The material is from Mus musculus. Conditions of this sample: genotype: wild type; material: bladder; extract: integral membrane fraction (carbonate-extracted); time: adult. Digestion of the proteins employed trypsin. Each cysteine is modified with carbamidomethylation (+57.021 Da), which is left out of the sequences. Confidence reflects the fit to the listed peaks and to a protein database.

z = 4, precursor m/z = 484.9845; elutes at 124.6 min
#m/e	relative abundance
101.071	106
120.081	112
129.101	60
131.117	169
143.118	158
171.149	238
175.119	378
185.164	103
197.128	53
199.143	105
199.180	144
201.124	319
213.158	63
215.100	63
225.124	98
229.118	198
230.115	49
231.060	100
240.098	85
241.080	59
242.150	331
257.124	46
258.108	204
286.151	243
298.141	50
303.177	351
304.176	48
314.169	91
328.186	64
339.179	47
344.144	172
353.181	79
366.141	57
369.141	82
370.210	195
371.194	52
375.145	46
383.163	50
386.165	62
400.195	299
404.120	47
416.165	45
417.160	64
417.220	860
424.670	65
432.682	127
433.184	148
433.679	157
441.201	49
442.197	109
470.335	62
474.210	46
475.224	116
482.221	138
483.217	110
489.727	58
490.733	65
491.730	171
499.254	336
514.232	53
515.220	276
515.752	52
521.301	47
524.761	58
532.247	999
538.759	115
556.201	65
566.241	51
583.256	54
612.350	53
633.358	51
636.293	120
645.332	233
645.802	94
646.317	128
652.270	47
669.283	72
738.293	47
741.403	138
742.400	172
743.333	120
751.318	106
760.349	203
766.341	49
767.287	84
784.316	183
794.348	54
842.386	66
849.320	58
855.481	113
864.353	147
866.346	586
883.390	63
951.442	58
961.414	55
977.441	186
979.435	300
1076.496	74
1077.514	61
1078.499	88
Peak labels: no ion series assigned
Likeliest peptide: no confident match